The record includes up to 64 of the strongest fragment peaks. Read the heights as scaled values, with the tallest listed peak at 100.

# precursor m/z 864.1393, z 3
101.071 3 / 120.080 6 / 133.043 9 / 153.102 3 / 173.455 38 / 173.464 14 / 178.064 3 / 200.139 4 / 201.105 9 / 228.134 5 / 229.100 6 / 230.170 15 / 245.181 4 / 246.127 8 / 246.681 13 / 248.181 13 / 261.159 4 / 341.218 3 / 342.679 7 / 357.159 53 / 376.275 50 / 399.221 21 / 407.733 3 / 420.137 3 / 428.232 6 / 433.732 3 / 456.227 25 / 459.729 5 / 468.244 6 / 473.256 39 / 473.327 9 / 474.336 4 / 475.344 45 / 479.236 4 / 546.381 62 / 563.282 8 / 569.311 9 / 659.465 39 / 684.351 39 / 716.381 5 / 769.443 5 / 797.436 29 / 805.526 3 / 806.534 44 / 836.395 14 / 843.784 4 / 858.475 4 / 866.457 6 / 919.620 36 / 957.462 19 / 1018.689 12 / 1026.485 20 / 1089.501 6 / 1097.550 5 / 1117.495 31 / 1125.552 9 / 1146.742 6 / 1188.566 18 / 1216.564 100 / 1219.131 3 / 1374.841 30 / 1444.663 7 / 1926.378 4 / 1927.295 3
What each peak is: [(101.071, "imm(Q)"), (120.080, "imm(F)"), (133.043, "imm(C(cam))"), (200.139, "int. NL-CO"), (201.105, "int. PM-CO"), (228.134, "int. NL"), (229.100, "int. PM"), (230.170, "whole tag"), (261.159, "int. LF"), (341.218, "int. QVL"), (357.159, "int. C[+57.0215]VP"), (376.275, "y1"), (420.137, "int. C[+57.0215]C[+57.0215]V"), (456.227, "int. VPMQ"), (473.256, "b3"), (475.344, "y2"), (546.381, "y3"), (569.311, "int. PMQVL"), (659.465, "y4"), (684.351, "b5"), (716.381, "int. PMQVLF"), (769.443, "a6"), (797.436, "b6"), (806.534, "y5"), (919.620, "y6"), (957.462, "b7"), (1018.689, "y7"), (1089.501, "a8"), (1117.495, "b8"), (1146.742, "y8"), (1188.566, "a9"), (1216.564, "b9"), (1374.841, "y10"), (1444.663, "b11")]
Sequence: [+229.1629]-GADPNLC[+57.0215]C[+57.0215]VPMQVLFLAVK[+229.1629] 0.99
PTMs: a TMT 6/10/11-plex tag on the N-terminus, carbamidomethylation on C7, carbamidomethylation on C8 and a TMT 6/10/11-plex tag on K19 | Elemental formula: C110[13C]8H194N26[15N]2O30S3 | Precursor error: +2.8 ppm | Bonds covered: 14 of 18 | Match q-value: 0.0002 | Source protein: Ankyrin repeat and MYND domain-containing protein 1 (ANKMY1, Q9P2S6) | Protein positions: 537-555 | Taxon: Homo sapiens | Measured neutral mass: 2589.396 Da | Order not fixed by the main ion series: G1-D3, P4-N5, P10-M11

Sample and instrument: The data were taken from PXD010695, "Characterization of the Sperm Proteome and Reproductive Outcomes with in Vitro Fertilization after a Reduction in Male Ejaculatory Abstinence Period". The sample was taken from Homo sapiens. Protein digestion was performed with trypsin. Setup: Orbitrap Fusion, HCD.